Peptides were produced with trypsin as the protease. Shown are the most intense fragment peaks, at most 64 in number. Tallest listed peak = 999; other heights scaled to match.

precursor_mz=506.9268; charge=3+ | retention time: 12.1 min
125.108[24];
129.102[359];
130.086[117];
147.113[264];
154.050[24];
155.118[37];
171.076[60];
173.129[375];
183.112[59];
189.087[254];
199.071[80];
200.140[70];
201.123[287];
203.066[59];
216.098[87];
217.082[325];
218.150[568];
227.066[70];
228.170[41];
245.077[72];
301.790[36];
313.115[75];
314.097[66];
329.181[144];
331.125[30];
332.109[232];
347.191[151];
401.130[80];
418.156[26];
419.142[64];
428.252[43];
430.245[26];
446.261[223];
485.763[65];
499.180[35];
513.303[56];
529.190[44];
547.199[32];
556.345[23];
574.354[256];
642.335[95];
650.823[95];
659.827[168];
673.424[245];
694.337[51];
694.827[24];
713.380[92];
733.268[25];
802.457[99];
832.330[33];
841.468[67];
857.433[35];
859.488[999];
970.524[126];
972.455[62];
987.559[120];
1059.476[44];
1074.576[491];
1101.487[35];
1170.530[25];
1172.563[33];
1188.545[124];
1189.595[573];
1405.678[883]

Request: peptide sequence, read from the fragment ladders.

Precursor neutral mass is 1517.759 Da (m/z 506.9268, charge state 3+).

y ions in order from the C-terminus, measured from water plus a proton (19.018):
y1 147.113: +128.095 = K
y2 218.150: +71.037 = A
y3 347.191: +129.041 = E
y4 446.261: +99.070 = V
y5 574.354: +128.093 = K
y6 673.424: +99.070 = V
y7 802.457: +129.033 = E
y8 859.488: +57.031 = G
y10 1074.576: +215.088 = perhaps N + T, or Q + S (order unknown)
y11 1189.595: +115.019 = D
y13 1405.678: +216.083 = perhaps D + T, or E + S (order unknown)
The gap from the last y ion to the whole peptide (MH+) is 113.09, which corresponds to L/I

So far the sequence reads L[216.083]D[215.088]GEVKVEAK, with masses in place of the unread parts. Each L may be isoleucine.

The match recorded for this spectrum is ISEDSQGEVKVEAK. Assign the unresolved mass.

SE accounts for the 216.083 gap (calc. 216.075).
SQ accounts for the 215.088 gap (calc. 215.091).
The peptide's calculated mass is 1517.757 Da.

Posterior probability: 0.99
Assignments: 859.488 [y8], 1405.678 [y13], 1189.595 [y11], 218.150 [y2], 1074.576 [y10], 173.129 [a2], 129.102 [y1-H2O], 217.082 [SE internal], 201.123 [b2], 147.113 [y1], 574.354 [y5], 189.087 [SE-CO internal], 673.424 [y6], 332.109 [SED internal], 446.261 [y4], 659.827 [y12^2], 347.191 [y3], 329.181 [y3-H2O], 970.524 [y9-NH3], 130.086 [y1-NH3], 802.457 [y7], 650.823 [y12-H2O^2], 216.098 [SQ internal], 199.071 [SE-H2O internal], 313.115 [DSQ-H2O internal], 245.077 [ED internal], 227.066 [ED-H2O internal], 200.140 [y2-H2O], 841.468 [y8-H2O], 314.097 [SED-H2O internal], 485.763 [y9-NH3^2], 419.142 [SEDS internal], 183.112 [b2-H2O], 203.066 [DS internal], 694.337 [y13-H2O^2], 428.252 [y4-H2O], 228.170 [VK internal], 331.125 [DSQ internal], 430.245 [y8^2], 694.827 [y13-NH3^2], 556.345 [y5-H2O]